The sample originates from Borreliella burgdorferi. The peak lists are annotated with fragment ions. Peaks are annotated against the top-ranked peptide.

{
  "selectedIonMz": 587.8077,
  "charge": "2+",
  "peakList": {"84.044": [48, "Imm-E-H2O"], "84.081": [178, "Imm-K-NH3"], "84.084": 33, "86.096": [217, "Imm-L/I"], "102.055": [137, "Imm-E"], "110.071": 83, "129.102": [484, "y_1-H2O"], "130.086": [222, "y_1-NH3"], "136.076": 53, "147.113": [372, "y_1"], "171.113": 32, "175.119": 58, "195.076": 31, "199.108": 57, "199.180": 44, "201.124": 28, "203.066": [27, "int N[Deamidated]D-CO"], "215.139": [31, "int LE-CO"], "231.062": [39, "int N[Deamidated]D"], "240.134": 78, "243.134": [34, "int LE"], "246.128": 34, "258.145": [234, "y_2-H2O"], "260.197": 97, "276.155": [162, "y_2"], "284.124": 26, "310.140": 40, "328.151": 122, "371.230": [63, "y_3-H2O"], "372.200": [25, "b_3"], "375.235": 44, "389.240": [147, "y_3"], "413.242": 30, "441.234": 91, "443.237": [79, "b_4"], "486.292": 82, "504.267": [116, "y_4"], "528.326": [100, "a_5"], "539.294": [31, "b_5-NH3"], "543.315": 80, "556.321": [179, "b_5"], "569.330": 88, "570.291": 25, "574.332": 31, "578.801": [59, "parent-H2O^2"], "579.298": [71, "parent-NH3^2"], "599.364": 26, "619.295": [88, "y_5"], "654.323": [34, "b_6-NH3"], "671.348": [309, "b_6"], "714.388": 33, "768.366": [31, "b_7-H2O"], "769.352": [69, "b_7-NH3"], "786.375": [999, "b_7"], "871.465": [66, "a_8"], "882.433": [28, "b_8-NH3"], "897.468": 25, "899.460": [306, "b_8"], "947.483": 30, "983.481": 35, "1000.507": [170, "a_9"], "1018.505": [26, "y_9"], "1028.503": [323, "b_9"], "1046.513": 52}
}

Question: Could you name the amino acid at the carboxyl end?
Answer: K = lysine.

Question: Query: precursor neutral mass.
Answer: Subtract 1.00728 from the m/z and multiply the result by 2: 1173.601 Da.

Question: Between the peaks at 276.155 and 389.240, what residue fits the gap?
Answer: The residue matching the gap of 113.085 is leucine or isoleucine (L/I), residue mass 113.084.

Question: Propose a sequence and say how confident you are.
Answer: RSQALN[Deamidated]DLEK - high

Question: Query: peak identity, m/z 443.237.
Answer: Ion: b_4. m/z: 443.237. Corresponds to the first 4 residues (RSQA), charge 1+.

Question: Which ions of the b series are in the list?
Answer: b3, b4, b5, b6, b7, b8 and b9.

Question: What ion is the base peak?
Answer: The signal at m/z 786.375 corresponds to b_7, namely the first 7 residues (RSQALND), charge 1+.